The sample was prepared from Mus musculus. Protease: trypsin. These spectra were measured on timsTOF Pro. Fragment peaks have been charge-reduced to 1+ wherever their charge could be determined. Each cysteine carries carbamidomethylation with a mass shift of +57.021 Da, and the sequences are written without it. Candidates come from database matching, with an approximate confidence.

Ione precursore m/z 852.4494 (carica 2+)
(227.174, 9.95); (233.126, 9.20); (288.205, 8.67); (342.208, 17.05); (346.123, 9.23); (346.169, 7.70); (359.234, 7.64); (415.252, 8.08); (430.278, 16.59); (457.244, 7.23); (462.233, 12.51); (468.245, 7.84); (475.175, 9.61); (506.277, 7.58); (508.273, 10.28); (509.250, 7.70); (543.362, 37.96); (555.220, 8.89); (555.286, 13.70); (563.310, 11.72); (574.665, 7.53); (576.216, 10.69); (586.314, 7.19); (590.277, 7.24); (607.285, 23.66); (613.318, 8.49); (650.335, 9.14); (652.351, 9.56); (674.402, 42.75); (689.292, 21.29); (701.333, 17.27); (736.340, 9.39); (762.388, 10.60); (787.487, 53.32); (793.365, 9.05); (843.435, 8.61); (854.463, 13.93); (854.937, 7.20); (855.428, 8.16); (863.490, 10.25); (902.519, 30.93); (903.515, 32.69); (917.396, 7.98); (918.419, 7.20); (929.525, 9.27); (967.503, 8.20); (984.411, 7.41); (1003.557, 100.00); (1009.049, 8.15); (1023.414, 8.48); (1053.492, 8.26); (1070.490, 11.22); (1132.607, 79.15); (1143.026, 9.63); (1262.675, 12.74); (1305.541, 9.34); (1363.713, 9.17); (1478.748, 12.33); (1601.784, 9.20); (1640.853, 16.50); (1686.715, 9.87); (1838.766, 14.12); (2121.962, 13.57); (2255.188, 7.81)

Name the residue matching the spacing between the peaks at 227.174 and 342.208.
The spacing of 115.034 matches aspartate (D), whose residue mass is 115.027.

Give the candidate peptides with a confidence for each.
LLDTEETDLMLAALR 0.99

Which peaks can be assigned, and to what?
b2	227.174
y2	288.205
b3	342.208
int DTE	346.123
y3	359.234
y4	430.278
y5	543.362
y6	674.402
b6	701.333
y7	787.487
parent-H2O(2+)	843.435
y8	902.519
y8+i	903.515
b8	917.396
y9	1003.557
y10	1132.607

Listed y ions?
y2, y3, y4, y5, y6, y7, y8, y9 and y10.